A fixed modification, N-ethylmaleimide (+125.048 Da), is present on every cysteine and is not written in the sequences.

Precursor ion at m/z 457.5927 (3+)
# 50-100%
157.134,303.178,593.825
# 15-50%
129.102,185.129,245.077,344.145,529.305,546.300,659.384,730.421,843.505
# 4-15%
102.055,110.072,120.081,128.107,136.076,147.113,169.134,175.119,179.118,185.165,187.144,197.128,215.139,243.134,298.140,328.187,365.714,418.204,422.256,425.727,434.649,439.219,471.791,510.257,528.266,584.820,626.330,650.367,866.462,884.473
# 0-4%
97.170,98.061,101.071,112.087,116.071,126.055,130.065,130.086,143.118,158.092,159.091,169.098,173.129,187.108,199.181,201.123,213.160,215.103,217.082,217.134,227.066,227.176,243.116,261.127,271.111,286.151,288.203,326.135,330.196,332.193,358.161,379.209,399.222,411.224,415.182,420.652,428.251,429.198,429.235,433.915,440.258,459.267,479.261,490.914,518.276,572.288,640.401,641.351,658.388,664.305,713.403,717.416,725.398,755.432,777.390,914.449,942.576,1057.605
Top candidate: ALEDVLALKDQR
Reliability: confident, 99%
Also possible: none
Share of listed intensity explained: 72% | Backbone bonds with an ion: 11 of 11 | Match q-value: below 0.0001 | Protein match: LD45152p (Sf3b2, Q9VQK7) | Observed mass: 1369.756 Da | Order not fixed by the main ion series: none
Assignments:
- 101.071: immonium Q
- 102.055: immonium E
- 112.087: immonium R-NH3
- 157.134: a2
- 158.092: y1-NH3
- 175.119: y1
- 185.129: b2
- 185.165: int VL-CO
- 187.108: int DV-CO
- 213.160: int VL
- 215.103: int DV
- 215.139: int LE-CO
- 217.082: int ED-CO
- 227.066: int ED-H2O
- 243.134: int LE
- 245.077: int ED
- 286.151: y2-NH3
- 303.178: y2
- 326.135: int EDV-H2O
- 328.187: int DVL
- 330.196: y5 2+
- 344.145: int EDV
- 358.161: int LED
- 365.714: y6 2+
- 399.222: int DVLA
- 418.204: y3
- 422.256: y7 2+
- 428.251: int ALKD
- 429.198: b4
- 433.915: y11 3+
- 471.791: y8 2+
- 510.257: b5-H2O
- 528.266: b5
- 529.305: y9 2+
- 546.300: y4
- 584.820: y10-H2O 2+
- 593.825: y10 2+
- 641.351: b6
- 650.367: y11 2+
- 659.384: y5
- 730.421: y6
- 843.505: y7
- 942.576: y8
- 1057.605: y9

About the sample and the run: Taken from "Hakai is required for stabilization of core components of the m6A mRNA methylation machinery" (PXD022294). Sample: Drosophila melanogaster. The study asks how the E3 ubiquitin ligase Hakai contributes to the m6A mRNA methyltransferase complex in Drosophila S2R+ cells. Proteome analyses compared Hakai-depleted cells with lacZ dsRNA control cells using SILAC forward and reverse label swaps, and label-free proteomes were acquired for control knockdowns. The sample: strain: S2R+; material: cells; genotype: control knockdown (lacZ dsRNA). Digestion protease: trypsin. The spectra come from Q Exactive Plus, and fragmentation was by HCD.